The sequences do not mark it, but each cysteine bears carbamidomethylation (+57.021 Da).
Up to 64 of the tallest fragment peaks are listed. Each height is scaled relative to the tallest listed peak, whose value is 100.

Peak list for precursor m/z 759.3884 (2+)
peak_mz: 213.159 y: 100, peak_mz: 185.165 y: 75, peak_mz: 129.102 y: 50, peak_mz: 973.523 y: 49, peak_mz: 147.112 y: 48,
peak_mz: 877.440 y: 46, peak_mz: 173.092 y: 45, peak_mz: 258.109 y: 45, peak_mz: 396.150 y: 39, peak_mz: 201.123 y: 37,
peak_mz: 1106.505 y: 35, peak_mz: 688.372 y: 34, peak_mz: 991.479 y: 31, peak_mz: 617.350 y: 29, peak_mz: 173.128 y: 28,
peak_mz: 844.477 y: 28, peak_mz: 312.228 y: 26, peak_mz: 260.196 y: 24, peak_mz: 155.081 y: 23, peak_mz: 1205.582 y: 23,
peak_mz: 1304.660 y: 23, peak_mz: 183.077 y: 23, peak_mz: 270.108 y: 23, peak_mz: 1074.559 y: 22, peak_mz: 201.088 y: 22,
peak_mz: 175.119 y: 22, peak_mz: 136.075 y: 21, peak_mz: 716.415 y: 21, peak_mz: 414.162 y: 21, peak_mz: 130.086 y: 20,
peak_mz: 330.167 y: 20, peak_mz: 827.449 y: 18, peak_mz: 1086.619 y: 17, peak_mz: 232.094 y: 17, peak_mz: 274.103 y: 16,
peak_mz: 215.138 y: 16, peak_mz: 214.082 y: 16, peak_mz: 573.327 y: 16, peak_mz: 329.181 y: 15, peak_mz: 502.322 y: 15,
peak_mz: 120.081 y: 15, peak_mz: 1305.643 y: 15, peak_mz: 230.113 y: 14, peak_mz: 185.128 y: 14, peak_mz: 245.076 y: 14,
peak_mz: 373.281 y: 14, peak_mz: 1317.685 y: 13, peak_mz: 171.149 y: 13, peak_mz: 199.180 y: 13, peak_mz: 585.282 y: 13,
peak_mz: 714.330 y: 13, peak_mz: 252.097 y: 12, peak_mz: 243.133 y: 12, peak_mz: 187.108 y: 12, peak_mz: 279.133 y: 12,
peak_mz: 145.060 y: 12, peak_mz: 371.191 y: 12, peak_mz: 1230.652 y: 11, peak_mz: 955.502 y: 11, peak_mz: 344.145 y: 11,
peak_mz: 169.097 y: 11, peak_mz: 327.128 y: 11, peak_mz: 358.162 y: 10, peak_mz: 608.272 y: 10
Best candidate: EASGSLEQVDEIIK
ID confidence: very high
Mods: none
Elemental formula: C64H108N16O26
Calculated monoisotopic mass: 1516.7621 Da
Bonds covered: 10 of 13
Precursor neutral mass: 1516.762 Da
Ions assigned: 129.102: y1-H2O, 973.523: y8, 147.112: y1, 173.092: a2, 617.350: y5, 844.477: y7, 260.196: y2, 183.077: b2-H2O, 270.108: b3-H2O, 201.088: b2, 716.415: y6, 414.162: b5-H2O, 130.086: y1-NH3, 330.167: int SLE, 827.449: y7-NH3, 232.094: int SGS, 214.082: int SGS-H2O, 502.322: y4, 373.281: y3, 1317.685: y12, 371.191: int LEQ, 1230.652: y11, 955.502: y8-H2O, 344.145: int VDE, 327.128: b4-H2O, 358.162: int DEI

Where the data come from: The sample: organism: human gut metagenome; material: feces. Cleaved with trypsin. Tandem mass spectra were obtained on Q Exactive HF.